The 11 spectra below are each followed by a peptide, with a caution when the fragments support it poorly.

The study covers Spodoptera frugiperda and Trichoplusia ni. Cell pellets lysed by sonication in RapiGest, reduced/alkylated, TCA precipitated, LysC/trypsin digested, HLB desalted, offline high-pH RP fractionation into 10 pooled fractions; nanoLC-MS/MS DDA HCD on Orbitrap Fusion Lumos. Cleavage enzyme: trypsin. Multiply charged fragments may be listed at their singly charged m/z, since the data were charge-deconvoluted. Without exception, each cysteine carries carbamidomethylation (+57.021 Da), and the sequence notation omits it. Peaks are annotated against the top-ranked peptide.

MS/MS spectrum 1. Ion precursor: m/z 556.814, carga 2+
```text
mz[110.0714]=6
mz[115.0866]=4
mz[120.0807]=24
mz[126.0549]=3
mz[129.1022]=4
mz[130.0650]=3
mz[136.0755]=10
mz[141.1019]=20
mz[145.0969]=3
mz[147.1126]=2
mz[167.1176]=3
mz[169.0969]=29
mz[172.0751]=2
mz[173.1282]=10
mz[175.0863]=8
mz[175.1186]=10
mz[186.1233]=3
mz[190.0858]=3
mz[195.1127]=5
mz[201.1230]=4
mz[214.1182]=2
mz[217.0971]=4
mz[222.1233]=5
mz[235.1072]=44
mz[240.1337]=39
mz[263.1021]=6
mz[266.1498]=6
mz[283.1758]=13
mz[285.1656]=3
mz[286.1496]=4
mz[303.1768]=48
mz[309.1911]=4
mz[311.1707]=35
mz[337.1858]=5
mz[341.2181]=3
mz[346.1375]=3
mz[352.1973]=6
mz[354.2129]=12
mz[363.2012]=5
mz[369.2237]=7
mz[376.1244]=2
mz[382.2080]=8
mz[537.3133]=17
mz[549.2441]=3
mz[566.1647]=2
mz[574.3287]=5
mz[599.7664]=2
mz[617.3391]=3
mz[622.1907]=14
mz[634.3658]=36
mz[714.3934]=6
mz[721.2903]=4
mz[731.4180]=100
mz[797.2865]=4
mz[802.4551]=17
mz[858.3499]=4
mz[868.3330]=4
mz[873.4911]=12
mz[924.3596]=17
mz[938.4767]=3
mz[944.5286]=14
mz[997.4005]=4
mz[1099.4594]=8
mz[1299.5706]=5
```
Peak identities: {"y(1) +R": 175.1186, "y(3) +PP": 369.2237, "y(5) +PA": 537.3133, "y(6) +P": 634.3658, "y(7) +P": 731.4180, "y(8) +A": 802.4551, "y(9) +A": 873.4911, "y(10) +A": 944.5286, "b(2) +AP": 169.0969, "b(3) +A": 240.1337, "b(4) +A": 311.1707, "b(5) +A": 382.2080, "y(3)-NH3": 352.1973, "y(6)-NH3": 617.3391, "y(7)-NH3": 714.3934, "b(3)-H2O": 222.1233, "a(2)": 141.1019, "a(4)": 283.1758, "a(5)": 354.2129, "int(PP-CO)": 167.1176, "int(PP)": 195.1127, "int(AAA)": 214.1182, "int(APP)": 266.1498, "int(AAPP)": 337.1858, "int(APPP)": 363.2012}
ID: APAAAPPPAPPR (prob. 99%)
Modifications: none; Intensity explained: 59%; Bonds covered: 8 of 11

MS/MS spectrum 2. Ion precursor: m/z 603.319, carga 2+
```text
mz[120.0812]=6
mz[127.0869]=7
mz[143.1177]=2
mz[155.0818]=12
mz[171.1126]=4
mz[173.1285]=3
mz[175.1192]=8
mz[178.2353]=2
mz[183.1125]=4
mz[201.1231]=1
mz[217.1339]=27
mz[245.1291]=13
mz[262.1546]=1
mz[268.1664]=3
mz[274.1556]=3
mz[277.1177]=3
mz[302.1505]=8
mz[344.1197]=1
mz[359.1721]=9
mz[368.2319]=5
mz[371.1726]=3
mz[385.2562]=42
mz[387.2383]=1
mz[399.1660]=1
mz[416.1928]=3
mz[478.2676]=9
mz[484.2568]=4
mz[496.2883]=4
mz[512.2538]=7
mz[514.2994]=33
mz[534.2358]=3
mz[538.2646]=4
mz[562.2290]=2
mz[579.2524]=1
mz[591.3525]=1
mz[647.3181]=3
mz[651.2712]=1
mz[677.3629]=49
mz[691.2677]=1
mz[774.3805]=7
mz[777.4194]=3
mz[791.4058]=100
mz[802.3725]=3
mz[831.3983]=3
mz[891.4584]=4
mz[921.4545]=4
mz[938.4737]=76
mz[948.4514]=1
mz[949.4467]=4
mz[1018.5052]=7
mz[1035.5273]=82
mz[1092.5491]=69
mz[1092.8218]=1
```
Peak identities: {"y(1) +R": 175.1192, "y(3) +PL": 385.2562, "y(4) +E": 514.2994, "y(5) +Y": 677.3629, "y(6) +N": 791.4058, "y(7) +F": 938.4737, "y(8) +P": 1035.5273, "y(9) +G": 1092.5491, "b(2) +IG": 171.1126, "b(3) +P": 268.1664, "y(3)-NH3": 368.2319, "y(4)-H2O": 496.2883, "y(6)-NH3": 774.3805, "y(7)-NH3": 921.4545, "y(8)-NH3": 1018.5052, "y(9)-NH3++": 538.2646, "b(5)-NH3": 512.2538, "a(2)": 143.1177, "int(GP-CO)": 127.0869, "int(GP)": 155.0818, "int(PF-CO)": 217.1339, "int(PF)": 245.1291, "int(GPF)": 302.1505, "int(PFN)": 359.1721, "int(GPFN)": 416.1928, "imm(F)": 120.0812}
ID: IGPFNYEPLR (prob. 99%)
Modifications: none; Intensity explained: 90%; Bonds covered: 8 of 9

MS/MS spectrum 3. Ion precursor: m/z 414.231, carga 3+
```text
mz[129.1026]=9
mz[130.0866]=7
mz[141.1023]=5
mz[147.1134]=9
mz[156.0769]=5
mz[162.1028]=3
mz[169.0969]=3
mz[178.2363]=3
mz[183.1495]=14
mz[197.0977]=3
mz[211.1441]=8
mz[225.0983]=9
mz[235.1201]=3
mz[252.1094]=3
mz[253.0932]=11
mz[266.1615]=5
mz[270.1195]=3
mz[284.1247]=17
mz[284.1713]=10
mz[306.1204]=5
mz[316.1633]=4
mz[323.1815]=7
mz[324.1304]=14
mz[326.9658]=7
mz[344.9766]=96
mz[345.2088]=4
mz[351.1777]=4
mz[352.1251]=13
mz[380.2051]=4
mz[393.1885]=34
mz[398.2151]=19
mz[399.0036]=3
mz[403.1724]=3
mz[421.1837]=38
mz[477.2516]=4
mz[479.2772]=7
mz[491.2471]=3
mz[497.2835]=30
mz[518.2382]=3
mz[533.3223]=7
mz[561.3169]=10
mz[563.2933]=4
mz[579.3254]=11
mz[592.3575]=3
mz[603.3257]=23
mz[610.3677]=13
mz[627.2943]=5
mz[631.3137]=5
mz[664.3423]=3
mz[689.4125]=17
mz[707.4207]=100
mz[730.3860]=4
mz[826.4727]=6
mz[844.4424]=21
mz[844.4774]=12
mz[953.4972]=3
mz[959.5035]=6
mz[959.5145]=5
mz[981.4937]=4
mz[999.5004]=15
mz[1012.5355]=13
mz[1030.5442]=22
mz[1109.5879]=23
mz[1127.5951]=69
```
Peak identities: {"y(1) +K": 147.1134, "y(2) +H": 284.1713, "y(4) +GG": 398.2151, "y(5) +V": 497.2835, "y(6) +L": 610.3677, "y(7) +P": 707.4207, "y(8) +H": 844.4774, "y(9) +D": 959.5035, "y(10) +A": 1030.5442, "y(11) +P": 1127.5951, "b(2) +IP": 211.1441, "b(6)": 631.3137, "b(6)++": 316.1633, "y(1)-H2O": 129.1026, "y(1)-NH3": 130.0866, "y(2)-H2O": 266.1615, "y(3)-H2O": 323.1815, "y(4)-H2O": 380.2051, "y(10)-H2O": 1012.5355, "y(11)-H2O": 1109.5879, "a(2)": 183.1495, "a(6)": 603.3257, "int(PA-CO)": 141.1023, "int(PA)": 169.0969, "int(DH-CO)": 225.0983, "int(HP)": 235.1201, "int(GGH)": 252.1094, "int(DH)": 253.0932, "int(PAD)": 284.1247, "int(ADH)": 324.1304, "int(VGGH)": 351.1777, "int(PADH)": 421.1837, "int(PADHP)": 518.2382, "int(PLVGGH)": 561.3169}
ID: IPADHPLVGGHK (prob. 99%)
Modifications: none; Intensity explained: 64%; Bonds covered: 10 of 11

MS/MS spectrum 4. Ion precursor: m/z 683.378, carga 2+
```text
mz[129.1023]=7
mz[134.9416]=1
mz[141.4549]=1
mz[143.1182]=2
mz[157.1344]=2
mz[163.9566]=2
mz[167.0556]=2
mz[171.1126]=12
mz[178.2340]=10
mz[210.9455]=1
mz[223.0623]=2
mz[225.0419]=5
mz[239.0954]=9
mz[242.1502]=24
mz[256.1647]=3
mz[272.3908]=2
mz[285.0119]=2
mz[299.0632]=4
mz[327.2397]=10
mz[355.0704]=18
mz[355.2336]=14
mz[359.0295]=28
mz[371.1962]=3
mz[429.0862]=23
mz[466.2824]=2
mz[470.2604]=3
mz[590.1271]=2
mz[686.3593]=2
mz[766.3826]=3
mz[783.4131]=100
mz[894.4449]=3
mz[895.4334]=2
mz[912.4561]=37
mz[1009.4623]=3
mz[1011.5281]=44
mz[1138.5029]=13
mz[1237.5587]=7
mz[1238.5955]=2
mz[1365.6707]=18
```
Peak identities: {"y(6)": 686.3593, "y(7) +P": 783.4131, "y(8) +E": 912.4561, "y(9) +V": 1011.5281, "b(2) +VA": 171.1126, "b(3) +A": 242.1502, "b(4) +I": 355.2336, "y(7)-NH3": 766.3826, "y(8)-H2O": 894.4449, "y(8)-NH3": 895.4334, "a(2)": 143.1182, "a(4)": 327.2397, "int(AAI)": 256.1647}
ID: VAAIVEPPQQSAR (prob. 99%)
Modifications: none; Intensity explained: 60%; Bonds covered: 6 of 12

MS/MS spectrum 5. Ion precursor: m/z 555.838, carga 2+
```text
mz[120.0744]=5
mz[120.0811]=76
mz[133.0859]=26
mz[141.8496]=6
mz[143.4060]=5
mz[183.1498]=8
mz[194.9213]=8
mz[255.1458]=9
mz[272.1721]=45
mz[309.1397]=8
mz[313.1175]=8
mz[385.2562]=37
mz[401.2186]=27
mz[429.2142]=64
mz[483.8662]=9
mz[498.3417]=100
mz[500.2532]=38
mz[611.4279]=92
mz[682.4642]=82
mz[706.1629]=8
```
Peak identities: {"y(2) +PR": 272.1721, "y(3) +L": 385.2562, "y(4) +I": 498.3417, "y(5) +I": 611.4279, "b(5)": 500.2532, "y(2)-NH3": 255.1458}
ID: MASPIIILPR (prob. 90%)
Modifications: none; Intensity explained: 49%; Bonds covered: 4 of 9

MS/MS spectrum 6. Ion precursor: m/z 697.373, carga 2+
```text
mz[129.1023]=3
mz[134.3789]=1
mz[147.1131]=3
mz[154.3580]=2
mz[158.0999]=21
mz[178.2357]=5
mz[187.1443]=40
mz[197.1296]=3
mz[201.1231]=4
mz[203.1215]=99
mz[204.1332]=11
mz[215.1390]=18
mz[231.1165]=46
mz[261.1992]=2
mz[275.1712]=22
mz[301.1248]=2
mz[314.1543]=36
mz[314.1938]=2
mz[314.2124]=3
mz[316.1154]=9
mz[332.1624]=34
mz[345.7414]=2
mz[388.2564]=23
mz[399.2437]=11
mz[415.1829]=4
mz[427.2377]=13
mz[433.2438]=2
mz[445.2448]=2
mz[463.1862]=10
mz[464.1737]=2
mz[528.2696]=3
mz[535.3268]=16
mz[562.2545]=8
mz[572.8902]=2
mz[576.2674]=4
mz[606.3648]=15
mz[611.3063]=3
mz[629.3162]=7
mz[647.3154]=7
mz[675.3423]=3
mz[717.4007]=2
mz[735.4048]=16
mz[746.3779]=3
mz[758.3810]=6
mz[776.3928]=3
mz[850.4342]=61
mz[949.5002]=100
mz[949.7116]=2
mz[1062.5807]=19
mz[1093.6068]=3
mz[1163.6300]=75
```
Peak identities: {"y(1) +K": 147.1131, "y(2) +G": 204.1332, "y(3) +A": 275.1712, "y(4) +L": 388.2564, "y(5) +F": 535.3268, "y(6) +A": 606.3648, "y(7) +E": 735.4048, "y(8) +D": 850.4342, "y(9) +V": 949.5002, "y(10) +I": 1062.5807, "y(11) +T": 1163.6300, "b(2) +MV": 231.1165, "b(3) +T": 332.1624, "b(4) +I": 445.2448, "y(1)-H2O": 129.1023, "y(7)-H2O": 717.4007, "b(3)-H2O": 314.1543, "b(4)-H2O": 427.2377, "a(2)": 203.1215, "int(TI-CO)": 187.1443, "int(TI-H2O)": 197.1296, "int(VT)": 201.1231, "int(TI)": 215.1390, "int(DEA)": 316.1154, "int(VDEA)": 415.1829, "int(DEAF)": 463.1862}
ID: MVTIVDEAFLAGK (prob. 99%)
Modifications: none; Intensity explained: 86%; Bonds covered: 11 of 12

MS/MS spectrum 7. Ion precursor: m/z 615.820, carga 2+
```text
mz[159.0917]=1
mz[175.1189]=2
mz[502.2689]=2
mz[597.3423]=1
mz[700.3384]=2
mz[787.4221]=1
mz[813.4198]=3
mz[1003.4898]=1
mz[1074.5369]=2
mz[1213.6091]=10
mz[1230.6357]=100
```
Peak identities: {"y(1) +R": 175.1189, "y(8)": 787.4221, "y(10) +SE": 1003.4898, "y(11) +A": 1074.5369, "b(8)": 700.3384, "b(9) +L": 813.4198, "p": 1230.6357, "imm(W)": 159.0917}
ID: RASEGGAALWGR (prob. 90%)
Modifications: none; Intensity explained: 89%; Bonds covered: 6 of 11

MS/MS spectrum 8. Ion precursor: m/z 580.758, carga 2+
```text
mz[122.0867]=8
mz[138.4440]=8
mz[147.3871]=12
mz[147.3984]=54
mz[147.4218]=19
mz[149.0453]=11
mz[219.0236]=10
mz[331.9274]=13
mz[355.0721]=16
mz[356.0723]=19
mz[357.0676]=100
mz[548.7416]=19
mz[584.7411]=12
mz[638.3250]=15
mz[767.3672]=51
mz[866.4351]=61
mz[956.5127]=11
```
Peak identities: {"y(6)": 638.3250, "y(7) +E": 767.3672, "y(8) +V": 866.4351}
ID: M(ox)M(ox)VEGSAFTR (prob. 90%)
Modifications: oxidation on M1 and oxidation on M2; Intensity explained: 29%; Bonds covered: 3 of 9

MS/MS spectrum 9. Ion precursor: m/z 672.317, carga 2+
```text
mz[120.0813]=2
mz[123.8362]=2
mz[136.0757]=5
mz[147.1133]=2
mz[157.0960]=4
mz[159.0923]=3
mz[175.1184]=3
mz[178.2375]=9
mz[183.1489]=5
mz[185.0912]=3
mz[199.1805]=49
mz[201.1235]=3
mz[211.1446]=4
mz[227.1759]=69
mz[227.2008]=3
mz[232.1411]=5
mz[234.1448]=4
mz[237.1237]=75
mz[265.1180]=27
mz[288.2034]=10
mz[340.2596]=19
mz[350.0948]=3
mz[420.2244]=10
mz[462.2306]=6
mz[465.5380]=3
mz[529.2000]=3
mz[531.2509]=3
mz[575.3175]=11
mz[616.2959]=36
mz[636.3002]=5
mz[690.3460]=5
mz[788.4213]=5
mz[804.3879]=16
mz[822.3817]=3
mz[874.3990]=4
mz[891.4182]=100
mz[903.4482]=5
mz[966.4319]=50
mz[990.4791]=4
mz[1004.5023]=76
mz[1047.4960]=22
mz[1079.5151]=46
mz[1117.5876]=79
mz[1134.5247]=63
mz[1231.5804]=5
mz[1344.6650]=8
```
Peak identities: {"y(1) +K": 147.1133, "y(2) +S": 234.1448, "y(3) +W": 420.2244, "y(5) +SE": 636.3002, "y(6) +W": 822.3817, "y(8) +GS": 966.4319, "y(9) +L": 1079.5151, "b(2) +TY": 265.1180, "y(4)-H2O": 531.2509, "a(2)": 237.1237, "imm(Y)": 136.0757, "imm(W)": 159.0923}
ID: TYLGSWSEWSK (prob. 99%)
Modifications: none; Intensity explained: 26%; Bonds covered: 7 of 10

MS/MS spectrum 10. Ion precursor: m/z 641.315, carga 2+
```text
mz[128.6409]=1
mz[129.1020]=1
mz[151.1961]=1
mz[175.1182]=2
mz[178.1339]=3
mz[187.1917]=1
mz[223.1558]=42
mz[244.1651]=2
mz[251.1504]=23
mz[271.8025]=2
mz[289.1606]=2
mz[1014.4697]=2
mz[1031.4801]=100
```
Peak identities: {"y(1) +R": 175.1182, "y(8)": 1031.4801, "b(2) +LH": 251.1504, "y(8)-NH3": 1014.4697, "a(2)": 223.1558}
ID: LHDLPEECIR (prob. 60%); or anything else (prob. 40%)

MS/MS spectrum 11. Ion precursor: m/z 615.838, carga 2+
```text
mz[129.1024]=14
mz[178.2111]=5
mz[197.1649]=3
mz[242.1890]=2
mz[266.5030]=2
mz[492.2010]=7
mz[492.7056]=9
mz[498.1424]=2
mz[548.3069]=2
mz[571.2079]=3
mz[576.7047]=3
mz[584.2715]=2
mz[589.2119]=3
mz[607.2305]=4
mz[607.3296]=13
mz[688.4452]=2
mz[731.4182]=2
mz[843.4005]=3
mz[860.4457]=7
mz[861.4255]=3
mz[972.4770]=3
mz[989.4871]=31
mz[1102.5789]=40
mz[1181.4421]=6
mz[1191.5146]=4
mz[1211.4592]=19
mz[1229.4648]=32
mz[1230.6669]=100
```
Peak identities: {"y(6)": 731.4182, "y(7) +E": 860.4457, "y(8) +E": 989.4871, "y(9) +L": 1102.5789, "b(2) +KL": 242.1890, "y(1)-H2O": 129.1024, "y(8)-NH3": 972.4770, "p-NH3++": 607.3296, "p": 1230.6669}
ID: KLEEALREDK (prob. 90%)
Modifications: none; Intensity explained: 65%; Bonds covered: 4 of 9